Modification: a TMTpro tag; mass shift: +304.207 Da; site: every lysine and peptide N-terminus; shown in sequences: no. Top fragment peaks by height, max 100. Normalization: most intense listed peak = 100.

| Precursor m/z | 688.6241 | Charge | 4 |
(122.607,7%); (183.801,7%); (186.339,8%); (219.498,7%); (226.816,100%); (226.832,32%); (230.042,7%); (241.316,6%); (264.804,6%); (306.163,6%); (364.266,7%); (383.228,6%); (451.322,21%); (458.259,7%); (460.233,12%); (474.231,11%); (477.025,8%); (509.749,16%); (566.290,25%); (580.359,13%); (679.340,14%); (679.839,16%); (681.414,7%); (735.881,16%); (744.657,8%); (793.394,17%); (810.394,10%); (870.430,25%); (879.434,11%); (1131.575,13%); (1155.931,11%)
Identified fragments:
m/z 451.32: y1
m/z 474.23: b5++
m/z 509.75: b6++
m/z 566.29: b7++
m/z 580.36: y2
m/z 679.34: b9++
m/z 679.84: b9++ iso1
m/z 681.41: y3
m/z 735.88: b10++
m/z 793.39: b11++
m/z 810.39: b4
m/z 870.43: b13-H2O++
m/z 879.43: b13++
m/z 1131.58: b7
Assignment: FQDDHALPELDATVLTTEK
Probability: 0.99
Monoisotopic mass: 2750.4624 Da
Matched intensity: 47%
Bonds covered: 11 of 18
Source protein: Aspartyl/glutamyl-tRNA(Asn/Gln) amidotransferase subunit B (gatB, P61341)
Neutral mass: 2750.467 Da
Order not fixed by the main ion series: F1-D4, P8-E9, A12-T13, V14-T16

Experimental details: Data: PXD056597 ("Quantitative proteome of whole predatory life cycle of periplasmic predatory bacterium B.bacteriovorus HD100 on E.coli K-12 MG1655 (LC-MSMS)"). In terms of species, the sample is from Bdellovibrio bacteriovorus HD100. Conditions of this sample: strain: HD100 and K-12 MG1655; material: cell pellet; genotype: wild type; medium: Ca/HEPES buffer. The proteins had been digested by trypsin. Measurements were performed with Orbitrap Fusion Lumos as the instrument.